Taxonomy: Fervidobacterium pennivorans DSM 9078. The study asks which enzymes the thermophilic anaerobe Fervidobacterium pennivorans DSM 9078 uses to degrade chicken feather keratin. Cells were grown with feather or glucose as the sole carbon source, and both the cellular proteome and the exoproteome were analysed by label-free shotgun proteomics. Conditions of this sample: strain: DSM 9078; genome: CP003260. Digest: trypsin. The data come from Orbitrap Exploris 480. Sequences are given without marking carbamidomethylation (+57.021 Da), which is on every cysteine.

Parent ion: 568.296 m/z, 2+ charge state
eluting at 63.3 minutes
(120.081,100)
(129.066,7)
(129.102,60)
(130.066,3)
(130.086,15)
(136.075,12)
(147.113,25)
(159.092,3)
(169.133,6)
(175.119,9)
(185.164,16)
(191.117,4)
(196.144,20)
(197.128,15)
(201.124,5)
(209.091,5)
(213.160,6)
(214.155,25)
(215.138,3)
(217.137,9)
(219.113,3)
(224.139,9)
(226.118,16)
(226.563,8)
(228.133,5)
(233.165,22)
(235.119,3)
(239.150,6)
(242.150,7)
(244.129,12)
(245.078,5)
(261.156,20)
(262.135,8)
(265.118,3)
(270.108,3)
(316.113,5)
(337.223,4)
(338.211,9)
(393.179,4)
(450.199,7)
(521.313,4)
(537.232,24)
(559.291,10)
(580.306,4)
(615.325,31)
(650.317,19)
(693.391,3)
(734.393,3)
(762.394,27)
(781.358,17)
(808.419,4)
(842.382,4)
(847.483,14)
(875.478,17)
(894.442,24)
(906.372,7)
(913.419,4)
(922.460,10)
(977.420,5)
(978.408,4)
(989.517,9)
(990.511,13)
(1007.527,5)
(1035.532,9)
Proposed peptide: QILMISGMDK (confidence 99%)
Mods: none; Theoretical neutral mass: 1134.5777 Da; Backbone bonds with an ion: 8 of 9; Residues the ladder does not order: M8-D9
Peak annotations:
(120.081,100) "none"
(129.066,7) "none"
(129.102,60) "y1-H2O"
(130.066,3) "none"
(130.086,15) "y1-NH3"
(136.075,12) "none"
(147.113,25) "y1"
(159.092,3) "none"
(169.133,6) "none"
(175.119,9) "none"
(185.164,16) "none"
(191.117,4) "none"
(196.144,20) "none"
(197.128,15) "none"
(201.124,5) "none"
(209.091,5) "none"
(213.160,6) "none"
(214.155,25) "a2"
(215.138,3) "none"
(217.137,9) "none"
(219.113,3) "none"
(224.139,9) "b2-H2O"
(226.118,16) "none"
(226.563,8) "none"
(228.133,5) "none"
(233.165,22) "none"
(235.119,3) "none"
(239.150,6) "none"
(242.150,7) "b2"
(244.129,12) "y2-H2O"
(245.078,5) "none"
(261.156,20) "none"
(262.135,8) "none"
(265.118,3) "none"
(270.108,3) "none"
(316.113,5) "none"
(337.223,4) "b3-H2O"
(338.211,9) "b3-NH3"
(393.179,4) "y3"
(450.199,7) "y4"
(521.313,4) "none"
(537.232,24) "y5"
(559.291,10) "parent-H2O++"
(580.306,4) "none"
(615.325,31) "none"
(650.317,19) "y6"
(693.391,3) "none"
(734.393,3) "none"
(762.394,27) "none"
(781.358,17) "y7"
(808.419,4) "none"
(842.382,4) "none"
(847.483,14) "none"
(875.478,17) "none"
(894.442,24) "y8"
(906.372,7) "none"
(913.419,4) "none"
(922.460,10) "none"
(977.420,5) "none"
(978.408,4) "none"
(989.517,9) "y9-H2O"
(990.511,13) "none"
(1007.527,5) "y9"
(1035.532,9) "none"
Probable co-eluting peptide: VLNDLIEYR (2+, m/z 567.81): y1 175.119, b2 213.160, y4 580.306, y5 693.391, y6 808.419, y7 922.460